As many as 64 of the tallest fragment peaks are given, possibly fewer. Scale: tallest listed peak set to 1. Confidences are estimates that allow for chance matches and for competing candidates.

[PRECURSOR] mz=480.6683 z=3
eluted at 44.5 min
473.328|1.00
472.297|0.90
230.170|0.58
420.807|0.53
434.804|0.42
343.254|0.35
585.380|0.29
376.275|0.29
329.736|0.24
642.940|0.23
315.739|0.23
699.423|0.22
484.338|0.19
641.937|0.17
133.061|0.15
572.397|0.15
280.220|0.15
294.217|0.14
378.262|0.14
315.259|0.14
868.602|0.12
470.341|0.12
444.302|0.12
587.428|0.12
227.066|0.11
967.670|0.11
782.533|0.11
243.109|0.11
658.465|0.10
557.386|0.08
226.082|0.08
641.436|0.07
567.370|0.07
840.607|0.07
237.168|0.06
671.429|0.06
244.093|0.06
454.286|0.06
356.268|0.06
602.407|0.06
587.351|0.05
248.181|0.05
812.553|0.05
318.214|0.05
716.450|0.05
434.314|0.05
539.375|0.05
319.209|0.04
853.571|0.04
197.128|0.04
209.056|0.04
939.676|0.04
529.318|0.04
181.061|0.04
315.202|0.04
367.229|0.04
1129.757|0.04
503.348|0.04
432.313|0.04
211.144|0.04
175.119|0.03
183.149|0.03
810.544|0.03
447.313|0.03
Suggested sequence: [+229.1629]-K[+229.1629]APLVPK[+229.1629], likely, 70%
Precursor neutral mass: 1438.983 Da
Fragment assignments:
230.170 → tag ion
237.168 → y2²⁺
294.217 → b1²⁺
329.736 → b2²⁺
376.275 → y1
378.262 → b3²⁺
434.804 → b4²⁺
473.328 → y2
484.338 → b5²⁺
572.397 → y3
587.428 → b1
641.436 → b2-NH3
658.465 → b2
782.533 → y5
840.607 → a4
853.571 → y6
868.602 → b4
939.676 → a5
967.670 → b5

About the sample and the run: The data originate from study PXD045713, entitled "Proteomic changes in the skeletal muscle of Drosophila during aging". Organism(s): Drosophila melanogaster. Sample conditions: run type: fraction series; strain: w1118; material: thorax (skeletal muscle), male; mixed conditions: age 1 week and 8 weeks; fraction: 13. Digestion: trypsin. MS2 spectra: HCD, acquired on Orbitrap Fusion.